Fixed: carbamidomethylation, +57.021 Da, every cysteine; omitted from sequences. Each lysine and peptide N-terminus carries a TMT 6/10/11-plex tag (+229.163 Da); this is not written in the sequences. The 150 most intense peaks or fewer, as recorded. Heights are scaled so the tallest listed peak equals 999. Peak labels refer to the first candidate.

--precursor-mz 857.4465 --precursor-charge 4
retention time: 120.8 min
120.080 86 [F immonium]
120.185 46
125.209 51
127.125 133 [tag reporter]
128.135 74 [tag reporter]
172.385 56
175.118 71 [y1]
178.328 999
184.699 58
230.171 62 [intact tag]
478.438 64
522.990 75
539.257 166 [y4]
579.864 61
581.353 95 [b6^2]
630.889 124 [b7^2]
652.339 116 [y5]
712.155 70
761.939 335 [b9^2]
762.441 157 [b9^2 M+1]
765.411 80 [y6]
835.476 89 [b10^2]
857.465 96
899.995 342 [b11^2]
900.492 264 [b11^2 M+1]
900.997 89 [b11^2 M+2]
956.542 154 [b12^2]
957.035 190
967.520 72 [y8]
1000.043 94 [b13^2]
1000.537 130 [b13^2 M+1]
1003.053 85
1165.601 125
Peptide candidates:
* IAENFKVFDFELSSQDMTTLLSYNR (99%)
Modifications: only the fixed ones; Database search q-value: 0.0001; Protein: Aldo-keto reductase family 1 member B1 (AKR1B1, P15121); Position in protein: 270-294; Organism: Homo sapiens; Neutral mass: 3425.757 Da

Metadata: The sample originates from Homo sapiens. The sample: material: cultured cells. Enzyme: trypsin. Mass spectrometer: Orbitrap Fusion Lumos. Fragmentation method: HCD.